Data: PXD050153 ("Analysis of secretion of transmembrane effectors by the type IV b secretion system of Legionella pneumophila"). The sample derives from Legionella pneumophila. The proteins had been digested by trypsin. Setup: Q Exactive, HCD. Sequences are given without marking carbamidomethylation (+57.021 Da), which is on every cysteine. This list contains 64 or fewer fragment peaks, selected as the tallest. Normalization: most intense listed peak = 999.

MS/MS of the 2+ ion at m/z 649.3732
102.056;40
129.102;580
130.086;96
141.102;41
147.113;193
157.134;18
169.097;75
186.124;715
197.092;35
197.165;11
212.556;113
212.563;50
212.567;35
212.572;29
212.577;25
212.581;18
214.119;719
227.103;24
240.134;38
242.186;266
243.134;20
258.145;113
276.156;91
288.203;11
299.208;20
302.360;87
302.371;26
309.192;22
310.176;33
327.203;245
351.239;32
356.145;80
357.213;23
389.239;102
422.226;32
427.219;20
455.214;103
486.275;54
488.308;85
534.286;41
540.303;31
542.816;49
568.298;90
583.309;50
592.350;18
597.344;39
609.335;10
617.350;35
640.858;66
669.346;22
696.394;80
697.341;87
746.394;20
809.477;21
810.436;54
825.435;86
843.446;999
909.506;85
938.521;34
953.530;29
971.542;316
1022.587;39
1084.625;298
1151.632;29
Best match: NVLKPEEVLEK
How sure: near certain, 99%
Error: +2.3 ppm; Explained intensity: 86%; Backbone bonds with an ion: 10 of 10; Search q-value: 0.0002; Observed mass: 1296.732 Da; Order not shown by the fragments: none
Marked peaks:
ion	m/z
immonium E	102.06
y1-18	129.10
y1-17	130.09
y1	147.11
a2	186.12
b2-17	197.09
b2	214.12
int(PE)	227.10
int(LK)	242.19
int(LE)	243.13
y2-18	258.15
y2	276.16
a3	299.21
b3-18	309.19
b3-17	310.18
b3	327.20
int(PEE)	356.15
y3	389.24
y7^2+	422.23
int(PEEV)	455.21
y8^2+	486.28
y4	488.31
y9^2+	542.82
int(PEEVL)	568.30
y10^2+	592.35
y5	617.35
p-17^2+	640.86
int(PEEVLE)	697.34
y6	746.39
b7	810.44
y7-18	825.44
y7	843.45
b8	909.51
y8-18	953.53
y8	971.54
b9	1022.59
y9	1084.63
b10	1151.63